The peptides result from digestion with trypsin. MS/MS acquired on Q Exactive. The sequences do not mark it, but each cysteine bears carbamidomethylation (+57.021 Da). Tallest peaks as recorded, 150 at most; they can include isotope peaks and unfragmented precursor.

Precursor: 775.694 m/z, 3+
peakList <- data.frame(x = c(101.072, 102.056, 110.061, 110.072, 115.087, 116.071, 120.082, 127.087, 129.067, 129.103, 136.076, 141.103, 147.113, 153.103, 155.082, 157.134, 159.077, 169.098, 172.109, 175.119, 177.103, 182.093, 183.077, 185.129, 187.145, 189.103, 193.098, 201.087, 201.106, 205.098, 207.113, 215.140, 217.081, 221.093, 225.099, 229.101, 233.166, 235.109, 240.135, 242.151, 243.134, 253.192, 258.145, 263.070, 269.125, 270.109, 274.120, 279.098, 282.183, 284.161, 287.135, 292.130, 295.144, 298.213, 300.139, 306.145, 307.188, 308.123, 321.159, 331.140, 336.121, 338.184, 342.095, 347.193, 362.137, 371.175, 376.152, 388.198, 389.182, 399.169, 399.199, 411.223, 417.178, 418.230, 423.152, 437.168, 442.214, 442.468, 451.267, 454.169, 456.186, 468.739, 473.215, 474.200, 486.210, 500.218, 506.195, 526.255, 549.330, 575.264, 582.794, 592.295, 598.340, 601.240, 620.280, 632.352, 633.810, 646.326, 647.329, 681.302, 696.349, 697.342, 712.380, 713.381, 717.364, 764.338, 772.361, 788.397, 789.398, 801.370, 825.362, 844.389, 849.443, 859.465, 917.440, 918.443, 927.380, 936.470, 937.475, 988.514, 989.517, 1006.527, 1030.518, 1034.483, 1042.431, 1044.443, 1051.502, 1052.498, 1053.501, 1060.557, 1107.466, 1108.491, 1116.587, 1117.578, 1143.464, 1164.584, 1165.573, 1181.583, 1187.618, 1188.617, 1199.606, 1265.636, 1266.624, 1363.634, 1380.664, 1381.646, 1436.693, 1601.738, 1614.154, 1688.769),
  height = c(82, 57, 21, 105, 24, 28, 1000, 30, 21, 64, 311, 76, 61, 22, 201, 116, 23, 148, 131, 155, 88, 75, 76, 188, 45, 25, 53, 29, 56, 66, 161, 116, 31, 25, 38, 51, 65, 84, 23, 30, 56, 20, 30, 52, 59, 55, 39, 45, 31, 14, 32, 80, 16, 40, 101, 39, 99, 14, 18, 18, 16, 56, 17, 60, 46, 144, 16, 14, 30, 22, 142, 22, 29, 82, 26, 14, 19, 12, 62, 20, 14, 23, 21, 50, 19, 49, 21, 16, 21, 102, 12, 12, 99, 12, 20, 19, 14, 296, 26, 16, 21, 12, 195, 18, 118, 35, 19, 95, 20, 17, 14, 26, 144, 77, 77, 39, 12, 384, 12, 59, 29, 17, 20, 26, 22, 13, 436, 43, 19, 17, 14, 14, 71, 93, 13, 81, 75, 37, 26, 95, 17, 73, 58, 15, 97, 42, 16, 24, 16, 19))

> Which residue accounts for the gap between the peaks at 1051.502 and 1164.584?
The spacing of 113.082 matches leucine or isoleucine (L/I), whose residue mass is 113.084.

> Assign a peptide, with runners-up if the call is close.
* QASFGFSGYDTIDSHNFLYR (prob. 99%)

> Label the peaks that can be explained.
120.08	imm. F
1051.50	y8
936.47	y7
136.08	imm. Y
712.38	y5
207.11	int. SF-CO
175.12	y1
849.44	y6
172.11	a2
215.14	int. TI
110.07	imm. H
598.34	y4
1380.66	y11
177.10	int. FG-CO
235.11	int. SF
101.07	a1
1164.58	y9
292.13	int. SFG
183.08	b2-NH3
182.09	b2-H2O
1265.64	y10
205.10	int. FG
451.27	y3
269.13	b3-H2O
338.18	y2
270.11	b3-NH3
193.10	int. GY-CO
474.20	b5-NH3
187.15	int. TI-CO
279.10	int. YD
1052.50	y8 isotope
274.12	int. SFG-H2O
225.10	int. SH
764.34	b8-H2O
287.14	b3
217.08	int. DT
417.18	b4-NH3
1034.48	y8-NH3
423.15	int. SGYD
844.39	y14++
221.09	int. GY
468.74	y7++
1042.43	b10-H2O
473.22	b5-H2O
620.28	b6-H2O
454.17	int. DSHN
1053.50	y8 2nd isotope
772.36	y12++
486.21	int. SHNF
321.16	y2-NH3
713.38	y5 isotope
336.12	int. GYD
526.26	y8++
1363.63	y11-NH3
437.17	int. GYDT
308.12	int. SGY
1143.46	b11-H2O
582.79	y9++
937.48	y7 isotope
Further peaks fit a co-eluting peptide: ASFIDM[+15.9949]VDETPAIEAAPMAAEK [z=3] - y1 147.11, b2 159.08, b3 306.15, y3 347.19, y4 418.23, y6 646.33, y7 717.36, y8 788.40, y9 917.44